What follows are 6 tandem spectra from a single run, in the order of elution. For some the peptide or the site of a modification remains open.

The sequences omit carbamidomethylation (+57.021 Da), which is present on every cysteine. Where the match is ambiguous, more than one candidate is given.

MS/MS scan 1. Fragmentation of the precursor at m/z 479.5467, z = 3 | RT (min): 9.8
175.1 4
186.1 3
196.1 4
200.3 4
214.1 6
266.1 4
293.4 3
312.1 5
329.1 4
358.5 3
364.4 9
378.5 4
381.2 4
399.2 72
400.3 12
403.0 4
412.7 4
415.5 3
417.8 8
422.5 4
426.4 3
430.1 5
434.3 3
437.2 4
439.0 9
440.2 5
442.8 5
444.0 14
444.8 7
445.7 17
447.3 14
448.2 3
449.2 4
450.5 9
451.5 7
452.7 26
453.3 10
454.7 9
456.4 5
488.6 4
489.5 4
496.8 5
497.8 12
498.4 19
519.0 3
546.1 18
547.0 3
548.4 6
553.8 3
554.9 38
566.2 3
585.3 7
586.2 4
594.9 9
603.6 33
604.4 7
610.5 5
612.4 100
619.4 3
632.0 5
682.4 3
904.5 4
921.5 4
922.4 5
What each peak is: 175.1 [y1 +R], 399.2 [y3 +SH], 498.4 [y4 +V], 585.3 [y5 +S], 447.3 [y8 2+ +HGN], 497.8 [y9 2+ +T], 554.9 [y10 2+ +N], 612.4 [y11 2+ +D], 214.1 [b2 +[Formyl]-GQ], 329.1 [b3 +D], 381.2 [y3-H2O], 364.4 [y10-H2O 3+], 196.1 [b2-H2O], 186.1 [a2], 546.1 [y10-H2O 2+ or y10-NH3 2+], 603.6 [y11-H2O 2+ or y11-NH3 2+], 400.3 [y3 13C], 586.2 [y5 13C]
Interpretation: [Formyl]-GQDNTHGNSVSHR (prob. 85%); alternatively another sequence or form (prob. 15%)

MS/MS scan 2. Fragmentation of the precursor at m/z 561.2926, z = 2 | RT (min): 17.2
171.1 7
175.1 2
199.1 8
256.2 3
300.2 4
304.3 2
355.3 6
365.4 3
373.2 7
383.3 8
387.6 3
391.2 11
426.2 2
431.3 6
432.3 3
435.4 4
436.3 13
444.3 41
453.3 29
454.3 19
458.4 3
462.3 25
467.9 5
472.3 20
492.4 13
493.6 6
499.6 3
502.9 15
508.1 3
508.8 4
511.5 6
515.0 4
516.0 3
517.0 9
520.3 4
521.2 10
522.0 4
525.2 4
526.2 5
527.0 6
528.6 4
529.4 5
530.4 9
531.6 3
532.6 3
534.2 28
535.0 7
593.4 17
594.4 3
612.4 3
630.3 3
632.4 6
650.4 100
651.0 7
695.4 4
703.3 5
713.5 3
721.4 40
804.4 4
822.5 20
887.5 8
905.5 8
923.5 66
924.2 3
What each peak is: 304.3 [y2 +ER], 391.2 [y3 +S], 492.4 [y4 +T], 593.4 [y5 +T], 650.4 [y6 +G], 721.4 [y7 +A], 822.5 [y8 +T], 923.5 [y9 +T], 462.3 [y9 2+], 199.1 [b2 +VV], 300.2 [b3 +T], 472.3 [b5 +TA], 529.4 [b6 +G], 630.3 [b7 +T], 632.4 [y6-H2O], 703.3 [y7-H2O], 804.4 [y8-H2O], 905.5 [y9-H2O], 453.3 [y9-H2O 2+], 502.9 [y10-H2O 2+], 383.3 [b4-H2O], 612.4 [b7-H2O], 713.5 [b8-H2O], 594.4 [y5 13C]
Interpretation: VVTTAGTTSER (prob. 99%)

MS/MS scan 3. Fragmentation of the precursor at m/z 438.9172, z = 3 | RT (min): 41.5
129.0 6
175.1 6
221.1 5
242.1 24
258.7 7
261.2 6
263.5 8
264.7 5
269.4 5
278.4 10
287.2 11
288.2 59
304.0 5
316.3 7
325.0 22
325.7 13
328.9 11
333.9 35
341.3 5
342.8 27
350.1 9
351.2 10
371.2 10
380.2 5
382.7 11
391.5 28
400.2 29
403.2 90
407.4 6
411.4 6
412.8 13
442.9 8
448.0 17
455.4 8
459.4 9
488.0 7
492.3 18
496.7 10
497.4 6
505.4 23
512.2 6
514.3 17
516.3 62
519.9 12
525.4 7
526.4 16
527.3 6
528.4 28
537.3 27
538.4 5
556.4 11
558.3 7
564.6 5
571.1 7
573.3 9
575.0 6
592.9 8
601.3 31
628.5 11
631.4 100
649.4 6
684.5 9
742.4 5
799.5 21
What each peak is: 175.1 [y1 +R], 288.2 [y2 +L], 403.2 [y3 +D], 516.3 [y4 +I], 258.7 [y4 2+], 631.4 [y5 +D], 316.3 [y5 2+], 380.2 [y6 2+ +Q], 601.3 [y10 2+], 455.4 [b4], 556.4 [b5 +T], 684.5 [b6 +Q], 342.8 [b6 2+], 799.5 [b7 +D], 400.2 [b7 2+], 514.3 [b9 2+ +ID], 742.4 [y6-NH3], 371.2 [y6-H2O 2+], 333.9 [b6-H2O 2+], 448.0 [b8-H2O 2+], 505.4 [b9-H2O 2+]
Interpretation: LNVKTQDIDLR (prob. 99%)

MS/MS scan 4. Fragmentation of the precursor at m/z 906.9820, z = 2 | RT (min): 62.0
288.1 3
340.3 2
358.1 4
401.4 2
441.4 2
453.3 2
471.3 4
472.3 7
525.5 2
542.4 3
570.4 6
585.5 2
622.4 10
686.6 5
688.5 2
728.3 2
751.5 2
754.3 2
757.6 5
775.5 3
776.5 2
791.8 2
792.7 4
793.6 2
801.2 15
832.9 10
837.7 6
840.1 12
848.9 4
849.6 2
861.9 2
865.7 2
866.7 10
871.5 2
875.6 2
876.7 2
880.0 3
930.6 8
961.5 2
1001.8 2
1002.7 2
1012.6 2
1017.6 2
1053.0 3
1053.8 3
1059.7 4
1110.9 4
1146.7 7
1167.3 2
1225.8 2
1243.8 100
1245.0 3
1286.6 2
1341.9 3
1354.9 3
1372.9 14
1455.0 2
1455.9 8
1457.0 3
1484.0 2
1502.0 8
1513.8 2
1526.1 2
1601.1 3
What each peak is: none
Interpretation: unassigned

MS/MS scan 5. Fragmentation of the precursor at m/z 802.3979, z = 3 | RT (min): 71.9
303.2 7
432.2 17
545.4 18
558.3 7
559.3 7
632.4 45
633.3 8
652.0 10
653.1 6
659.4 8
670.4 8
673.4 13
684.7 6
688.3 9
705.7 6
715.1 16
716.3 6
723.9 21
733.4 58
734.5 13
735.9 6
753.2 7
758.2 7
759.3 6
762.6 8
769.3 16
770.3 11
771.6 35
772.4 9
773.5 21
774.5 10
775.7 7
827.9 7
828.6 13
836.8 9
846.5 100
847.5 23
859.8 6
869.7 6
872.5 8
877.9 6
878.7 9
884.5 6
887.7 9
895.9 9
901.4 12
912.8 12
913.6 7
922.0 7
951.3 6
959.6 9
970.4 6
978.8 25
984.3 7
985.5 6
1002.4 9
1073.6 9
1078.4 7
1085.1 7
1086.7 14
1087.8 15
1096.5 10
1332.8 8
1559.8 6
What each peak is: none
Interpretation: no peptide assigned

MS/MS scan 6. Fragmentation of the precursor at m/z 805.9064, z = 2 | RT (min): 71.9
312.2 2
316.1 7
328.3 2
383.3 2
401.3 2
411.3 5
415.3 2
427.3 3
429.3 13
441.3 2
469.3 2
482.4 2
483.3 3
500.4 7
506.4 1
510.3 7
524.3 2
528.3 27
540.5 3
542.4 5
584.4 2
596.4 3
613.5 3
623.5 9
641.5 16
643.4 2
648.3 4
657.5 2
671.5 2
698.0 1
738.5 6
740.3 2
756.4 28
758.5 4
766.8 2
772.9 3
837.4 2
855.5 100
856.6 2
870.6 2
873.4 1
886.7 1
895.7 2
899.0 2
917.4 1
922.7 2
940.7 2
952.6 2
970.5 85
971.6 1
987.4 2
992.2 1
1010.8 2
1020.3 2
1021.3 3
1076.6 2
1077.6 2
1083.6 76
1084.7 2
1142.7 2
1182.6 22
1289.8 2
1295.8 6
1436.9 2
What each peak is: none
Interpretation: no reliable match

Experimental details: Protein cleavage by trypsin. Fragment m/z values are accurate only to about 0.5.